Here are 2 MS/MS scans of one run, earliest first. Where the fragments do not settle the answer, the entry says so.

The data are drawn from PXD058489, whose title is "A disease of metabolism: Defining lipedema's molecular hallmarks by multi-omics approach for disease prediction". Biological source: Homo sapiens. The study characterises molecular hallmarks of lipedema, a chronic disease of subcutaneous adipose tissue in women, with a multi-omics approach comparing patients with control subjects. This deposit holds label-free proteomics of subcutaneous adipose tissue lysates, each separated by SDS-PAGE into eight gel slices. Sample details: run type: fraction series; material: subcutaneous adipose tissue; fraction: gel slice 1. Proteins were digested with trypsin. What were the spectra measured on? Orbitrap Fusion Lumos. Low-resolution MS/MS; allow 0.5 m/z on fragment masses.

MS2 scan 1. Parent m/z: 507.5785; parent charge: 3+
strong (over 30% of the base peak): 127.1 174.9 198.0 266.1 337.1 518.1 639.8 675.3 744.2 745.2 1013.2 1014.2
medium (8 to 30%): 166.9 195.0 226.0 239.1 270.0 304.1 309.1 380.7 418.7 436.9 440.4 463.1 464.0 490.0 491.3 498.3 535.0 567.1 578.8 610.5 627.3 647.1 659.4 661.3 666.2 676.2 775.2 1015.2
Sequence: unknown

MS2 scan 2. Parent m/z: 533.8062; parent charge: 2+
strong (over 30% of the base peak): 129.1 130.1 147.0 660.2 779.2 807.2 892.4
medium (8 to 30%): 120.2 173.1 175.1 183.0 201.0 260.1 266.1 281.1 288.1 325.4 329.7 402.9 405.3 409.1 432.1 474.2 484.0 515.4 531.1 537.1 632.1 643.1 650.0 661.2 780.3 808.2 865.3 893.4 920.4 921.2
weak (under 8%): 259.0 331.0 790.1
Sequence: not identified